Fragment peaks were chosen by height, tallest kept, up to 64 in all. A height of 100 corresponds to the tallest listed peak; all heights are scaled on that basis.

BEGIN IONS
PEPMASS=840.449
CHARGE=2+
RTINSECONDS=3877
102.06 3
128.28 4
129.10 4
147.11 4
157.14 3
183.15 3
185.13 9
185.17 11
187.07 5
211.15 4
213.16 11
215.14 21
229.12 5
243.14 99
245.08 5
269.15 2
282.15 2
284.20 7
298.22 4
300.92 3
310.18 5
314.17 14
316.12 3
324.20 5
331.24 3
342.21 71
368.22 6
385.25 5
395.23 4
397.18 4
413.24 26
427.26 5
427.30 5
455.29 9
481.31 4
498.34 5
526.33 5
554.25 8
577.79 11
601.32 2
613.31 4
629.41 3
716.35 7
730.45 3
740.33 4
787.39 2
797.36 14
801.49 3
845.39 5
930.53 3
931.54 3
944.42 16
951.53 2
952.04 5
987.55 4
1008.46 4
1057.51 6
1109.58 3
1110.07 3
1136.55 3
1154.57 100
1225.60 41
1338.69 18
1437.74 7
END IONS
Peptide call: LEVIAPLFGWDEYK
Confidence: 0.99
Elemental formula: C82H118N16O22
Theoretical neutral mass: 1678.8607 Da
Intensity explained: 82%
Cleavages seen: 11 of 13
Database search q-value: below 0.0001
Neutral mass: 1678.883 Da
Residues whose order the peaks leave open: L1-E2, D11-E12
Peak annotations: {"E immonium": 102.06, "y1-H2O": 129.10, "y1": 147.11, "int IA-CO": 157.14, "int PL-CO": 183.15, "int IA": 185.13, "int VI-CO": 185.17, "int PL": 211.15, "int VI": 213.16, "a2": 215.14, "int EV": 229.12, "b2": 243.14, "int DE": 245.08, "int VIA": 284.20, "y2": 310.18, "b3-H2O": 324.20, "b3": 342.21, "int EVIA": 413.24, "b4": 455.29, "a5": 498.34, "b5": 526.33, "y4": 554.25, "y9++": 577.79, "int PLFGW": 601.32, "y10++": 613.31, "int PLFGWD": 716.35, "y5": 740.33, "y6": 797.36, "y7": 944.42, "y8": 1057.51, "y9-H2O": 1136.55, "y9": 1154.57, "y10": 1225.60, "y11": 1338.69}

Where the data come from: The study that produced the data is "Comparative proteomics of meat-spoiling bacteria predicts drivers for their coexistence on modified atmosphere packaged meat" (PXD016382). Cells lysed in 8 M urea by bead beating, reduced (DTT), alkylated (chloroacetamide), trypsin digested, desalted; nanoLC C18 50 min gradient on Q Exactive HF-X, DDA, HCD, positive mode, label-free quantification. Recorded for this sample: material: bacterial cells; medium: meat simulation medium; time: exponential growth phase. The protein sample was treated with trypsin for digestion. MS/MS on Q Exactive HF-X, fragmentation by HCD.